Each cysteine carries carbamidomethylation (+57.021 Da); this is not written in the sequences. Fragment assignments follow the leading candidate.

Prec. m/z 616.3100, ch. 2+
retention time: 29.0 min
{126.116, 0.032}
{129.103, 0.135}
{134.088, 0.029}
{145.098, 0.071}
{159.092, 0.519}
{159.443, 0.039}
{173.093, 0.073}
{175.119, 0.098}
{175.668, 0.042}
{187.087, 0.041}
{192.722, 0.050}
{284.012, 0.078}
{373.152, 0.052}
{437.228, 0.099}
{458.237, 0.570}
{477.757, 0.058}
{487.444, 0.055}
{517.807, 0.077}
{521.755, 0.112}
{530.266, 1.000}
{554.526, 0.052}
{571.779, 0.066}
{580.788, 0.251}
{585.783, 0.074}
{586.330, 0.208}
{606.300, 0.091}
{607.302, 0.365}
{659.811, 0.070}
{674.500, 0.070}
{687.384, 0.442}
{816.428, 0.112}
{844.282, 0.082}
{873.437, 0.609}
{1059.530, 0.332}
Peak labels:
- a2, 145.10
- immonium W, 159.09
- b2, 173.09
- y1, 175.12
- internal-WGE, 373.15
- y8++, 437.23
- y4, 458.24
- y9-NH3++, 521.76
- y9++, 530.27
- y10-H2O++, 571.78
- y10++, 580.79
- y5, 586.33
- precursor-H2O++, 607.30
- y6, 687.38
- y7, 816.43
- y8, 873.44
- y9, 1059.53
Match: ATWGETKGPER, firm
Modified residues: none; Elemental formula: C53H82N16O18; Error: +5.0 ppm; Cleavages seen: 8 of 10; Protein: Calreticulin-3 (CALR3, Q96L12)

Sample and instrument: Organism(s): Homo sapiens. Proteins were digested with trypsin. Fragmentation by HCD.